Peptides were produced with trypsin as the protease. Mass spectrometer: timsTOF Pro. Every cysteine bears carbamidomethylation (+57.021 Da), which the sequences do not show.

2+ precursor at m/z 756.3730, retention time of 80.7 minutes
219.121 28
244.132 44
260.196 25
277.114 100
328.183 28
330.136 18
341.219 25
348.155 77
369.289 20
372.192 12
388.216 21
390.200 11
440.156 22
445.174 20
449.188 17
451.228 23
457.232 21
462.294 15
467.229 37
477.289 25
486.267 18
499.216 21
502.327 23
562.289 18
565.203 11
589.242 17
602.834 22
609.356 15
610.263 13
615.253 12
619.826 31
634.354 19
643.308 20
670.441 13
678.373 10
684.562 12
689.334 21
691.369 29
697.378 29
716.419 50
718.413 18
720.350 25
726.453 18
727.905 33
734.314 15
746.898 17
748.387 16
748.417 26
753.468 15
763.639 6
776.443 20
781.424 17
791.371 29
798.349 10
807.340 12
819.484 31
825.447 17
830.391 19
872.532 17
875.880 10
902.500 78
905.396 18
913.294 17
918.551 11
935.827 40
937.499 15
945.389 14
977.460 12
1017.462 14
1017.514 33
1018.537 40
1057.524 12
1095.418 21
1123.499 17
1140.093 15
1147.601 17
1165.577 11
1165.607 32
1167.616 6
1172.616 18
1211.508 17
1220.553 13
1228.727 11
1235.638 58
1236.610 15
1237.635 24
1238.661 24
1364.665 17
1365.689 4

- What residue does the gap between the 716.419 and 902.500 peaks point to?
  The gap equals 186.081 and corresponds to tryptophan (W), which has a residue mass of 186.079.

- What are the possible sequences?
  FEAFDWDVLEIK
Est. probability: 0.99

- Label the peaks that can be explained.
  [(260.20, "y(2)"), (277.11, "b(2)"), (348.16, "b(3)"), (457.23, "DVLE internal"), (502.33, "y(4)"), (716.42, "y(6)"), (902.50, "y(7)"), (1017.51, "y(8)"), (1123.50, "b(9)"), (1235.64, "y(10)"), (1364.67, "y(11)")]

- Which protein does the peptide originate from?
  Transketolase (SAMN05444388_10326, A0A1M7E1N8), residues 201 to 212.

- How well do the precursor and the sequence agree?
  Calculated m/z 756.3745 implies an error of -1.9 ppm.

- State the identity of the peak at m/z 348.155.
  The peak at m/z 348.155 is the ion b(3), which here means the first 3 residues (FEA), charge 1+.

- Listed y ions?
  y2, y4, y6, y7, y8, y10 and y11.